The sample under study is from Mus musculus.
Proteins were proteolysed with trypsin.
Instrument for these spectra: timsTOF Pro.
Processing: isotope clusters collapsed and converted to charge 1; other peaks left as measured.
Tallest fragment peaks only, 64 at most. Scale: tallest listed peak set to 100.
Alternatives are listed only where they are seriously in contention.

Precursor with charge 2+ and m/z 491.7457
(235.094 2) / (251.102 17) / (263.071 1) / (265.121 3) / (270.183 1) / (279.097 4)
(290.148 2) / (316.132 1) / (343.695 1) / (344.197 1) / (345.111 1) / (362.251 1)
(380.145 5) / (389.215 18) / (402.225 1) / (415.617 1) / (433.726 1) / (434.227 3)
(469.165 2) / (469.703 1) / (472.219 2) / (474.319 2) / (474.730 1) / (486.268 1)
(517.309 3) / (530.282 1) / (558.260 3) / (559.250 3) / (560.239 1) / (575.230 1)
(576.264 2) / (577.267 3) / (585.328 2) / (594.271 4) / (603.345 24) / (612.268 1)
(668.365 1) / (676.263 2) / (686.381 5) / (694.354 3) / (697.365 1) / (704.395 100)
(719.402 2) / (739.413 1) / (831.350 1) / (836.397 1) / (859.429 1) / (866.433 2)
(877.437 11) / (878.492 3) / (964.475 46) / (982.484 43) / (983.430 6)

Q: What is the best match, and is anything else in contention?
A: DYTK[+86.0368]VDR (prob. 0.90)

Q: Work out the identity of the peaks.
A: y5 = 704.40 | precursor = 982.48 | y4 = 603.35 | y3 = 389.22 | a2 = 251.10 | b3 = 380.15 | y5-H2O = 686.38 | b2 = 279.10 | b4 = 594.27 | y6²⁺ = 434.23 | y2 = 290.15 | y4-H2O = 585.33 | b4-H2O = 576.26 | y5-H2O²⁺ = 343.70 | internal-TK[+86.0368]VD = 530.28